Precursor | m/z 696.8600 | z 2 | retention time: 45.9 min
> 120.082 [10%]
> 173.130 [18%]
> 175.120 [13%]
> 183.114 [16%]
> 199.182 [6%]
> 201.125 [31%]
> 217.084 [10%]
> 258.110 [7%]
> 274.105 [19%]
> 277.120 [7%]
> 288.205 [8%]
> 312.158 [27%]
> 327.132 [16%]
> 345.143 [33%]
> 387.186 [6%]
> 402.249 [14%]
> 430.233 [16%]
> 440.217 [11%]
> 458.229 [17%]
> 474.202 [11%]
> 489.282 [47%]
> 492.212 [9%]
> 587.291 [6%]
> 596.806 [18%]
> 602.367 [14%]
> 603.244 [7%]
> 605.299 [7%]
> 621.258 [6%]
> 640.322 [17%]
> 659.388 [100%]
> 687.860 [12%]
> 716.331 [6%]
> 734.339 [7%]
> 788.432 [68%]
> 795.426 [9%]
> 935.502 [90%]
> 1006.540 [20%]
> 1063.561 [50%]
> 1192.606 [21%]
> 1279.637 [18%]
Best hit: ISEGAFEGLSNLR, very likely
PTMs: none
Formula: C60H97N17O21
Calculated mass: 1391.7045 Da
Precursor mass error: +0.7 ppm
Backbone bonds with an ion: 12 of 12
Protein's organism: Homo sapiens
Measured neutral mass: 1391.705 Da
Peak assignments: {"y1": 175.120, "y2": 288.205, "y3": 402.249, "y4": 489.282, "y5": 602.367, "y6": 659.388, "y7": 788.432, "y8": 935.502, "y9": 1006.540, "y10": 1063.561, "y11": 1192.606, "y11^2+": 596.806, "y12": 1279.637, "y12^2+": 640.322, "b2": 201.125, "b4": 387.186, "b5": 458.229, "b6": 605.299, "b7": 734.339, "b2-H2O": 183.114, "b3-H2O": 312.158, "b5-H2O": 440.217, "b6-H2O": 587.291, "b7-H2O": 716.331, "a2": 173.130, "a5": 430.233, "parent-H2O^2+": 687.860, "SE internal": 217.084, "EGA internal": 258.110, "SEG internal": 274.105, "FE internal": 277.120, "SEGA internal": 345.143, "imm. F": 120.082}

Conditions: Species sampled: Homo sapiens. MS2 fragmentation method: HCD.